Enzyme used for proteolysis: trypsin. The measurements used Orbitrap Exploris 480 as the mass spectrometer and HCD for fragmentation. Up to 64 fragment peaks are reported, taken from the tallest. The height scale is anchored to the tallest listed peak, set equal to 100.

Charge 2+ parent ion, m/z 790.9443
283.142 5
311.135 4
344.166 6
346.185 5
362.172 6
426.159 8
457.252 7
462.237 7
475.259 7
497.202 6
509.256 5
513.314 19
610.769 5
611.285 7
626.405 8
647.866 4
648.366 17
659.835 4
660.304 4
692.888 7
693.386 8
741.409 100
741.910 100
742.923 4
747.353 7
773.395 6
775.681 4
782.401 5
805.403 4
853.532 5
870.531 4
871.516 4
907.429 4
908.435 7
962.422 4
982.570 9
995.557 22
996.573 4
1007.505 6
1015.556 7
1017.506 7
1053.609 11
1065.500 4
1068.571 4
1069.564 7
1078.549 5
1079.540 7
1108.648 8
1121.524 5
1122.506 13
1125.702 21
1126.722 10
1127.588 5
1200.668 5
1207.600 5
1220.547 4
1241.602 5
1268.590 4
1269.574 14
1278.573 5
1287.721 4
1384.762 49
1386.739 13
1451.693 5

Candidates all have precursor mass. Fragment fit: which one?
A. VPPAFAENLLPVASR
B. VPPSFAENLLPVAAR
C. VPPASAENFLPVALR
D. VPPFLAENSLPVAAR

The answer is VPPSFAENLLPVAAR, option B.

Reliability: 0.99
Interpreted peaks: 741.91 y14++ isotope | 741.41 y14++ | 1384.76 y13 | 513.31 y5 | 1053.61 y10 | 982.57 y9 | 626.41 y6 | 693.39 y13++ isotope | 692.89 y13++ | 853.53 y8 | 1200.67 y11 | 1287.72 y12 | 1068.57 b10